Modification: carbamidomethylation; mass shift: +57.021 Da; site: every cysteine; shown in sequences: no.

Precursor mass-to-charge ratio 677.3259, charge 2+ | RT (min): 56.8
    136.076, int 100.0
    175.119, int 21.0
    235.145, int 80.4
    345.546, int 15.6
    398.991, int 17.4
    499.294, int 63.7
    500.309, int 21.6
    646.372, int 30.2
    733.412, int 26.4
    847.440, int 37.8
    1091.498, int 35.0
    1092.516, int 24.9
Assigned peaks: 136.076 is Imm-Y; 175.119 is y1; 235.145 is a2; 499.294 is y4; 646.372 is y5; 733.412 is y6; 847.440 is y7; 1091.498 is y9
Top candidate: VYDENSFPQVR
Confidence: 0.99
Modified residues: none; Theoretical neutral mass: 1352.6361 Da; Precursor error: +0.9 ppm; Share of listed intensity explained: 83%; Bond coverage: 6 of 10; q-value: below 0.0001; Protein: Glucokinase (gki, A0A0H2ZPW6); Position in protein: 284-294; Species: Streptococcus pneumoniae; Stretches of unproven order: V1-Y2, D3-E4, P8-V10

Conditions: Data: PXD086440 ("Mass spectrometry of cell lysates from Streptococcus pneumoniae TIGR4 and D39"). The study covers Streptococcus pneumoniae TIGR4 and Streptococcus pneumoniae D39. Sample details: strain: TIGR4; genotype: wild type; material: cell lysate; extract: size-exclusion fractions 4-5, >10 kDa, SDS-PAGE band. Proteolytic enzyme: trypsin. Spectra were acquired on Q Exactive HF.